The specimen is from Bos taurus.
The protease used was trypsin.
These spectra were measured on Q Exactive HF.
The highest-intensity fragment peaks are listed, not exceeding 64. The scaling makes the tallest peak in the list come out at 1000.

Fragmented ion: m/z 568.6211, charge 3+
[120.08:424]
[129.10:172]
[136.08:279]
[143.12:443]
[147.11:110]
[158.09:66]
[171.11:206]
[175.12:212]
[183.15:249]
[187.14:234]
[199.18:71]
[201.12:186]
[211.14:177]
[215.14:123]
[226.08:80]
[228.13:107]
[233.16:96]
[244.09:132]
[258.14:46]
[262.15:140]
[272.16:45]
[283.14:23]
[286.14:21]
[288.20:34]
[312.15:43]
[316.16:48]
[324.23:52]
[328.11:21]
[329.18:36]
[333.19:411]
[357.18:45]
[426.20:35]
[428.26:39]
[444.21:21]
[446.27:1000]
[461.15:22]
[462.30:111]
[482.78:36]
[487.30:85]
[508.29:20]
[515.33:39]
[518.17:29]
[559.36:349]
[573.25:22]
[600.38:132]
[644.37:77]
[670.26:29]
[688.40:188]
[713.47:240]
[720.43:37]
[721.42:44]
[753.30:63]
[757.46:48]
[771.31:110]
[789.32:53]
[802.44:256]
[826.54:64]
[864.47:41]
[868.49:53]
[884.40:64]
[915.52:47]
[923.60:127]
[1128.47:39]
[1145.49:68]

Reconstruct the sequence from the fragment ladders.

The precursor has m/z 568.6211 and charge 3+, which gives a neutral mass of 1702.841 Da.

y ladder (C-terminus first), start = water + proton (19.018):
y1 175.12: +156.10 = R
y2 262.15: +87.03 = S
y3 333.19: +71.04 = A
y4 446.27: +113.08 = L/I
y5 559.36: +113.09 = L/I
y6 688.40: +129.04 = E
y7 802.44: +114.04 = N
y8 915.52: +113.08 = L/I
Going from the last y ion to the whole peptide (MH+): 788.33 = a gap that this step does not resolve

The b-ion series, read from the N-terminus, with a start of 1.007 (one proton):
b2 171.11: +170.10 = tentatively A + V, or G + L/I, order unknown
b3 228.13: +57.02 = G
b4 329.18: +101.05 = T
b5 444.21: +115.03 = D
b6 573.25: +129.04 = E
b8 789.32: +216.07 = tentatively D + T, or E + S, order unknown
b ion 1145.49: +356.17 = a gap that this step does not resolve

Putting the steps together: {170.10}GTDE{216.07}LNELLASR. This is not a full sequence. L stands for leucine or isoleucine, which have the same mass.

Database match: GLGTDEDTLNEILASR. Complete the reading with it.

170.10 Da is GL, whose residues add up to 170.106.
216.07 Da is DT, whose residues add up to 216.075.
The peptide's calculated mass is 1702.837 Da.

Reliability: 0.99
Interpreted peaks:
ion	m/z
y4	446.27
a2	143.12
y3	333.19
y5	559.36
y7	802.44
internal TL-CO	187.14
y1	175.12
b2	171.11
y6	688.40
y2	262.15
internal NE	244.09
internal TL	215.14
b8-H2O	771.31
b3	228.13
internal NE-H2O	226.08
b11	1145.49
y1-NH3	158.09
b9-H2O	884.40
b8	789.32
y3-NH3	316.16
y8	915.52
internal LGT	272.16
internal LNE	357.18
b11-NH3	1128.47
y4-H2O	428.26
b4	329.18
b5-H2O	426.20
b7-H2O	670.26
internal TDED	461.15
b6	573.25
b5	444.21